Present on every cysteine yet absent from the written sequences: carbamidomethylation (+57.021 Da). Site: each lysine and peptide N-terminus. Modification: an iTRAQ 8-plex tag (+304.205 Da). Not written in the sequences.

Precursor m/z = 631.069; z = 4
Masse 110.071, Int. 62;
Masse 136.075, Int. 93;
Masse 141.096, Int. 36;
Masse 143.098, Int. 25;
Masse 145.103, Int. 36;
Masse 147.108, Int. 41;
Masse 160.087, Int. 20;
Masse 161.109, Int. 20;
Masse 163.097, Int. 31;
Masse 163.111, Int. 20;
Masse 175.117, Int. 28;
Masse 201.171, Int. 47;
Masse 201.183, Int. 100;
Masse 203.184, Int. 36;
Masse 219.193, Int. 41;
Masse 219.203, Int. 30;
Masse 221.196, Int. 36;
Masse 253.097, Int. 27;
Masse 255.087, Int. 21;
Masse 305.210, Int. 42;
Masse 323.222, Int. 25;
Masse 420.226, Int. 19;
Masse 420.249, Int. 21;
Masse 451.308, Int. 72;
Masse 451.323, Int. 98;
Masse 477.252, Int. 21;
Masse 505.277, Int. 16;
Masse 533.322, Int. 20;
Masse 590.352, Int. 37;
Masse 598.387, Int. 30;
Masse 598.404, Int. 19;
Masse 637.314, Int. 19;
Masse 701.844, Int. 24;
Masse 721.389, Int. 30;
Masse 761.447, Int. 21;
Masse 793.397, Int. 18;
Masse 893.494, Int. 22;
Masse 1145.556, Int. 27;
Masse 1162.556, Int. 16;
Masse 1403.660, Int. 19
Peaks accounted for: y(1) = 451.323, y(2) = 598.387, y(3) = 761.447, b(2) = 477.252, b(3) = 590.352, b(4) = 721.389, b(8) = 1145.556, b(9) 2+ = 637.314, b(10) 2+ = 701.844, H immonium = 110.071, Y immonium = 136.075
Match: DGLMATHDQETEQYFK (almost certain)
PTMs: only the fixed ones
Elemental formula: C96[13C]14H169N27[15N]2O36S
Monoisotopic mass: 2520.2416 Da
Explained intensity: 34%
Cleavages seen: 9 of 15
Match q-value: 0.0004
Measured neutral mass: 2520.247 Da

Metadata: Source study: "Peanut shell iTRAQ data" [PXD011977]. Sample origin: Arachis hypogaea. Sample details: run type: fraction series; material: shell; extract: high-pH reversed-phase peptide fraction; itraq channels: mixed treatment conditions. Peptides were produced with trypsin as the protease. For these measurements the instrument was TripleTOF 5600.